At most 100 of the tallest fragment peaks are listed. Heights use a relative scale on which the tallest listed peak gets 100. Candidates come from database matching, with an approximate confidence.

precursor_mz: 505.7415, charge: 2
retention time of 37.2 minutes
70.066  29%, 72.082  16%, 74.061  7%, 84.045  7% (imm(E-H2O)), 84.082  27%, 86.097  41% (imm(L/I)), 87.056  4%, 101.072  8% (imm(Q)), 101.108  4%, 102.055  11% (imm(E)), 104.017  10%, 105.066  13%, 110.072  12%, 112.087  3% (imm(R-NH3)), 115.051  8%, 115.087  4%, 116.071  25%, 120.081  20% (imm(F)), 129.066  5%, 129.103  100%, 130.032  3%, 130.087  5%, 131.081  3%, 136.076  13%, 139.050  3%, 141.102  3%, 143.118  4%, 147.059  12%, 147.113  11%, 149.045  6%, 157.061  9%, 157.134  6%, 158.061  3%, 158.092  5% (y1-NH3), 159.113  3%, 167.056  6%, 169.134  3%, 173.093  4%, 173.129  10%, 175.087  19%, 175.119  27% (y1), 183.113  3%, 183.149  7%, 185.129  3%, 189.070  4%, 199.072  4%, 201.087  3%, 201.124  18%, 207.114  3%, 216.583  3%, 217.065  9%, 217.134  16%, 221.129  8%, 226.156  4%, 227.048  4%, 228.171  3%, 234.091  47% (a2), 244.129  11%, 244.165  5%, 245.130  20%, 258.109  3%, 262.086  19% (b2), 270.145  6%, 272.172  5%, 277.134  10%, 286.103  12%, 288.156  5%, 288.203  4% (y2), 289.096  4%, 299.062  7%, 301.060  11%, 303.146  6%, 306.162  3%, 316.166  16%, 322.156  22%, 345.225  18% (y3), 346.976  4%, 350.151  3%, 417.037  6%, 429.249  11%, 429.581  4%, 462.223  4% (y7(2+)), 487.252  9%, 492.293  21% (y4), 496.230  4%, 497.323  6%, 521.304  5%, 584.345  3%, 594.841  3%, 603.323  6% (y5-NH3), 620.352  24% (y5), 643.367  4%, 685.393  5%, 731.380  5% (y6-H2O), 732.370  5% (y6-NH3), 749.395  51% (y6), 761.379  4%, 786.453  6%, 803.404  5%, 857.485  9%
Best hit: SC[Propionamide]EQFGIR
Estimated probability: 0.90
Close rivals: none
Mods: propionamide on C2; Molecular formula: C42H67N13O14S; Calculated monoisotopic mass: 1009.4651 Da; Precursor neutral mass: 1009.468 Da; Residues the ladder does not order: none

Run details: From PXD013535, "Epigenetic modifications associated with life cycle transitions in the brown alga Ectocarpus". Organism of origin: Ectocarpus siliculosus. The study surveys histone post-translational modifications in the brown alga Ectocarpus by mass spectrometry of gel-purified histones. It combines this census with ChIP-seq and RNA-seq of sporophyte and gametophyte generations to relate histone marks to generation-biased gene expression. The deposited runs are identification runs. Sample conditions: strain: Ec32; material: histones from isolated nuclei; extract: acid-extracted histones, SDS-PAGE gel band, protease digest. Peptides were produced with trypsin as the protease. The mass spectrometer used was Q Exactive HF-X, with HCD as the fragmentation method.